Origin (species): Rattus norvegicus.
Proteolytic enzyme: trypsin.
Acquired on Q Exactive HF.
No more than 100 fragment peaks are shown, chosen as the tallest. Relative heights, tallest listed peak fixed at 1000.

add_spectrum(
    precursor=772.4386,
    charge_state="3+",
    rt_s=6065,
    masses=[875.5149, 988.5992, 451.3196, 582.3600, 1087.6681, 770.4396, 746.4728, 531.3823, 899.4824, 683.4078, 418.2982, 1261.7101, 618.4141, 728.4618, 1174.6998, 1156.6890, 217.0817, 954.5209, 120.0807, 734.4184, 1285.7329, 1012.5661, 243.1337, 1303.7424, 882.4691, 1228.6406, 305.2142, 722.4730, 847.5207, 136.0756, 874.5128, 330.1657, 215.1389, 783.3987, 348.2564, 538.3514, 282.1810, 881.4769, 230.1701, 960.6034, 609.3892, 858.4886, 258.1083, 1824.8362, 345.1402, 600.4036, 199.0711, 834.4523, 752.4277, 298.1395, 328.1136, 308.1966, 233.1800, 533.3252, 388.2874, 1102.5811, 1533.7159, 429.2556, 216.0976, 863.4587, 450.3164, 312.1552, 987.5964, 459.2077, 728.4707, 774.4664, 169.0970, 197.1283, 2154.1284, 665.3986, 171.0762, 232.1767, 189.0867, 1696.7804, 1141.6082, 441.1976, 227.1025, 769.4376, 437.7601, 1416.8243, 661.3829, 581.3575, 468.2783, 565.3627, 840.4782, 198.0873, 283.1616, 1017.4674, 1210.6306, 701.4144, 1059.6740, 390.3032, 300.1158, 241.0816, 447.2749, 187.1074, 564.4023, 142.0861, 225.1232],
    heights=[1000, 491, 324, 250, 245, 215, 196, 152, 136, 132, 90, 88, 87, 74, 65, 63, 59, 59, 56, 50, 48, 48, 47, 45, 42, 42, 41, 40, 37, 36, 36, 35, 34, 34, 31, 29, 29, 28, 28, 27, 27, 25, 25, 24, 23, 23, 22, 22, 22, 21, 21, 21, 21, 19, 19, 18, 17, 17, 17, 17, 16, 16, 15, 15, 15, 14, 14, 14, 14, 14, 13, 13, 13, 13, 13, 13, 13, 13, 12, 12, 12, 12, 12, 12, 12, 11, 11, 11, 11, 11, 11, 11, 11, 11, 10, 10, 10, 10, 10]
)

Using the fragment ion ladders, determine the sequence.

Precursor m/z 772.4386 at 3+ works out to 2314.294 Da neutral mass.

Start at 19.018 (water plus a proton) and follow the y series from the C-terminus:
y1 451.3196: +432.3018 = K(+304.21)
y2 582.3600: +131.0404 = M
y3 683.4078: +101.0478 = T
y4 770.4396: +87.0318 = S
y5 899.4824: +129.0428 = E
y6 1012.5661: +113.0837 = L/I
y7 1141.6082: +129.0421 = E
y8 1228.6406: +87.0324 = S
Last y -> MH+ (whole peptide): 1086.66 = an unassigned stretch

Beginning at a proton (1.007), read the b ions from the N-terminus:
b1 418.2982: +417.2909 = L/I with the terminal +304.21
b2 531.3823: +113.0841 = L/I
b3 618.4141: +87.0318 = S
b4 746.4728: +128.0587 = Q
b5 875.5149: +129.0421 = E
b6 988.5992: +113.0843 = L/I
b7 1087.6681: +99.0689 = V
b8 1174.6998: +87.0317 = S
b9 1303.7424: +129.0426 = E
b10 1416.8243: +113.0819 = L/I

The match is [TMTpro]-LLSQELVSELESTMK[TMTpro] (calculated mass 2314.295 Da). Caveat: nothing in these steps tells L from I.

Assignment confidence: confident
Fragment ions: b5 875.5149 | b6 988.5992 | y1 451.3196 | y2 582.3600 | b7 1087.6681 | y4 770.4396 | b4 746.4728 | b2 531.3823 | y5 899.4824 | y3 683.4078 | b1 418.2982 | b3 618.4141 | b4-H2O 728.4618 | b8 1174.6998 | b8-H2O 1156.6890 | int(SE) 217.0817 | b9-H2O 1285.7329 | y6 1012.5661 | int(EL) 243.1337 | b9 1303.7424 | y8 1228.6406 | intact tag 305.2142 | a5 847.5207 | int(SEL) 330.1657 | int(EL-CO) 215.1389 | y5-H2O 881.4769 | a6 960.6034 | b5-NH3 858.4886 | int(QE) 258.1083 | int(SQE) 345.1402 | b3-H2O 600.4036 | int(SE-H2O) 199.0711 | y4-H2O 752.4277 | int(SQ) 216.0976 | int(SEL-H2O) 312.1552 | int(SELE) 459.2077 | int(VS-H2O) 169.0970 | y3-H2O 665.3986 | int(ST-H2O) 171.0762 | int(ST) 189.0867 | y7 1141.6082 | b10 1416.8243 | int(SQ-H2O) 198.0873 | y8-H2O 1210.6306 | a7 1059.6740 | a1 390.3032 | int(VS) 187.1074 | int(EL-H2O) 225.1232